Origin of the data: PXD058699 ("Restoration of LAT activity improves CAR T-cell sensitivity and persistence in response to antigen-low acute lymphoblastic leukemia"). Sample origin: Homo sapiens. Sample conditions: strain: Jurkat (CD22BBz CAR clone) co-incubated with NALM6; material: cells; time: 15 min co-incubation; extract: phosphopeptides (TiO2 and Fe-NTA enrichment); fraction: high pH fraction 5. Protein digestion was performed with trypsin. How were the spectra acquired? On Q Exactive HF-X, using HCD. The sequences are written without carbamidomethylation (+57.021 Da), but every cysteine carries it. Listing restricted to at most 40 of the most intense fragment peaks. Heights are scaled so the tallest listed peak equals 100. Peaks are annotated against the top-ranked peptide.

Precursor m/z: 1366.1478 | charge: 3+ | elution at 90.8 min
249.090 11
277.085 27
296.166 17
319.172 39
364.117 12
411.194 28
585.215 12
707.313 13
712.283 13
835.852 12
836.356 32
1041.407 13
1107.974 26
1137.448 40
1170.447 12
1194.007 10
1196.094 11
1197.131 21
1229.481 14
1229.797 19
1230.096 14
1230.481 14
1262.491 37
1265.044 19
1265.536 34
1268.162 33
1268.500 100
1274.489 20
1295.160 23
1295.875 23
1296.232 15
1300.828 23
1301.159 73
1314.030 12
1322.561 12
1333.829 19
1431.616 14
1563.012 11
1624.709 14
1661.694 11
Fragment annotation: 319.172 (y3 +SGR) | 707.313 (y6 +LCD) | 836.356 (y7 +E) | 1137.448 (y10 +GED) | 1265.536 (y11 +K) | 835.852 (y14²⁺ +EEF) | 1314.030 (y23²⁺) | 1107.974 (y19-H3PO4²⁺) | 1265.044 (y23-H3PO4²⁺) | 585.215 (b6-H3PO4)
Suggested sequence: VDS(+79.97)EGDFS(+79.97)ENDDAAGDFRS(+79.97)GDEEFKGEDELCDSGR
Probability: 75%
Lower-ranked matches: nothing close
Observed mass: 4095.422 Da